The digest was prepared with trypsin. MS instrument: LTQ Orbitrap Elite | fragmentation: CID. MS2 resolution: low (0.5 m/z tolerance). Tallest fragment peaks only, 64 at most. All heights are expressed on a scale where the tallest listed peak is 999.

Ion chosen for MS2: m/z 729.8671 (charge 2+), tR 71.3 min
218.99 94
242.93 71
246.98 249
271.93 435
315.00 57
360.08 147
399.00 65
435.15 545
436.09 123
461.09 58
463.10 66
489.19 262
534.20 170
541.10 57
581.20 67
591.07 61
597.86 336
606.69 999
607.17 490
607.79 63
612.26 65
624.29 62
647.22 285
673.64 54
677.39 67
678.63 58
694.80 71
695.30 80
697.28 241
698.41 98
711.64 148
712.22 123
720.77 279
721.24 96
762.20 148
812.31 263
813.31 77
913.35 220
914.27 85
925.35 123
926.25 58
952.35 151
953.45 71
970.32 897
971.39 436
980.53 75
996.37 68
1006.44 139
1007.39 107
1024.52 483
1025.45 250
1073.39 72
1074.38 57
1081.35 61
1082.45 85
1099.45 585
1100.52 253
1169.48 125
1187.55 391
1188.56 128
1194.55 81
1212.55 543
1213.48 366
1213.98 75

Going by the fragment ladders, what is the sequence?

A neutral mass of 1457.720 Da follows from the precursor at m/z 729.8671 with charge 2+.

y series from the C-terminal end, starting value H2O + H+ (19.018):
y2 271.93: +252.91 = a gap that may be P + R (this step gives no order)
y3 435.15: +163.22 = Y
y4 534.20: +99.05 = V
y5 697.28: +163.08 = Y
y6 812.31: +115.03 = D
y7 913.35: +101.04 = T
y8 970.32: +56.97 = G
y9 1099.45: +129.13 = E
y10 1212.55: +113.10 = L/I
Step from the final y ion to the whole peptide (MH+): 246.18 = a gap that may be D + M, or F + V, or M(+15.99) + V (this step gives no order)

The b ladder begins at 1.007 (a proton) and is read from the N-terminus:
b2 246.98: +245.97 = a gap that may be D + M, or F + V, or M(+15.99) + V (this step gives no order)
b3 360.08: +113.10 = L/I
b4 489.19: +129.11 = E
b6 647.22: +158.03 = a gap that may be A + S, or G + T (this step gives no order)
b7 762.20: +114.98 = D
b8 925.35: +163.15 = Y
b9 1024.52: +99.17 = V
b10 1187.55: +163.03 = Y
From the last b ion up to MH+ less water: 253.17 = a gap that may be P + R (this step gives no order)

That gives {245.97}LEGTDYVY{252.91}; these steps do not settle the rest. L = Leu or Ile.

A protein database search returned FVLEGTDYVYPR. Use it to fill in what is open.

FV accounts for the 245.97 gap (calc. 246.137).
PR accounts for the 252.91 gap (calc. 253.154).
Total: 1457.719 Da calculated, 1457.720 Da from the precursor.

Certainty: confident, 99%
What each peak is:
y10++ 606.69
y8 970.32
y9 1099.45
y3 435.15
y10 1212.55
b9 1024.52
y8 M+1 971.39
y2 271.93
b10 1187.55
y10 M+1 1213.48
y10-H2O++ 597.86
b6 647.22
p-H2O++ 720.77
y6 812.31
b4 489.19
y9 M+1 1100.52
b9 M+1 1025.45
b2 246.98
y5 697.28
y7 913.35
y4 534.20
y8-H2O 952.35
b7 762.20
b3 360.08
b9-H2O 1006.44
b10 M+1 1188.56
b10-H2O 1169.48
y3 M+1 436.09
b8 925.35
b9-H2O M+1 1007.39
y5 M+1 698.41
a2 218.99
y7 M+1 914.27
y9-NH3 1082.45
y10-H2O 1194.55
y6 M+1 813.31
a9 996.37
y9-H2O 1081.35
a4 461.09
b8 M+1 926.25